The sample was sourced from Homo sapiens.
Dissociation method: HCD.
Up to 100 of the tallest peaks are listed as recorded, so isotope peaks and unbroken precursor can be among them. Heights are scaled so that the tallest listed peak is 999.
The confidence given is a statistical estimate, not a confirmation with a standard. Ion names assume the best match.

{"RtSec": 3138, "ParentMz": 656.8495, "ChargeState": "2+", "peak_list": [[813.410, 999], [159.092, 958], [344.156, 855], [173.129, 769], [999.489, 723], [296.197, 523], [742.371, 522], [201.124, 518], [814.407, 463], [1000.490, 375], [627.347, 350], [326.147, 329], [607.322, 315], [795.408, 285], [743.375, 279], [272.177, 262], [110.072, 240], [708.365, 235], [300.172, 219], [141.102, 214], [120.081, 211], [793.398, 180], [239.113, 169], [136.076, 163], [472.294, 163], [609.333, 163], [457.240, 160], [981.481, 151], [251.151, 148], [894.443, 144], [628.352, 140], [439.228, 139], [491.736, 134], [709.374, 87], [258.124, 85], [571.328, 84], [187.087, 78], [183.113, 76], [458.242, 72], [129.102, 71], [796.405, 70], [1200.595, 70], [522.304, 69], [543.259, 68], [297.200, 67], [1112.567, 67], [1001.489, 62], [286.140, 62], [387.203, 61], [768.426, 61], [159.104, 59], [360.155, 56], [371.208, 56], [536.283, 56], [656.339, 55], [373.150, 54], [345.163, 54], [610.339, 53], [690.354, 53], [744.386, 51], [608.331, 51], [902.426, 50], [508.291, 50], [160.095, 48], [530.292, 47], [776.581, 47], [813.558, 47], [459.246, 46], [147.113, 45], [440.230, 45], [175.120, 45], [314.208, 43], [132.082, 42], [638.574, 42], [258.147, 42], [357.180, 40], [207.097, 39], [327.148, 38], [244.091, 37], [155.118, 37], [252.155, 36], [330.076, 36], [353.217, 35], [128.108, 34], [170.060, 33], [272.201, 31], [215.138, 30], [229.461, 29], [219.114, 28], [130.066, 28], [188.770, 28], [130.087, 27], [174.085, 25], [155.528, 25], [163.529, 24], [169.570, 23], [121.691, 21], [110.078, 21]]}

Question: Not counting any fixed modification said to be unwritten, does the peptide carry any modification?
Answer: The answer is no.

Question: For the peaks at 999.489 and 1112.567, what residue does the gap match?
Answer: The separation is 113.078, consistent with leucine or isoleucine (L/I) at residue mass 113.084.

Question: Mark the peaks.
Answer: 110.072 imm(H); 159.092 imm(W); 160.095 imm(W)+i; 173.129 a2; 183.113 b2-18; 201.124 b2; 207.097 y2; 239.113 internal HT; 244.091 internal ADG; 251.151 internal IH; 252.155 internal IH+i; 258.124 internal WA; 272.177 internal LW-28; 286.140 internal DGL; 296.197 b3-18; 297.200 b3-18+i; 300.172 internal LW; 314.208 b3; 326.147 y3-18; 327.148 y3-18+i; 344.156 y3; 345.163 y3+i; 357.180 internal ADGL; 371.208 internal LWA; 373.150 internal WAD; 387.203 internal SLW; 439.228 y4-18; 440.230 y4-18+i; 457.240 y4; 458.242 internal SLWA; 459.246 internal SLWA+i; 571.328 b5; 609.333 y6-18; 610.339 y6-18+i; 627.347 y6; 628.352 y6+i; 742.371 y7; 743.375 y7+i; 795.408 y8-18; 796.405 y8-18+i; 813.410 y8; 814.407 y8+i; 981.481 y9-18; 999.489 y9; 1000.490 y9+i; 1001.489 y9+2i; 1112.567 y10

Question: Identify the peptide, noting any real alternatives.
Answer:
  LSLWADGLIHTS (99%)

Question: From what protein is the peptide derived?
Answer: Phosphatidylinositol-3,5-bisphosphate 3-phosphatase MTMR14 (MTMR14, Q8NCE2), residues 346 to 357.

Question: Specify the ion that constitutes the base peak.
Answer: The ion y8 gives the peak at m/z 813.410; it corresponds to the last 8 residues (ADGLIHTS), charge 1+.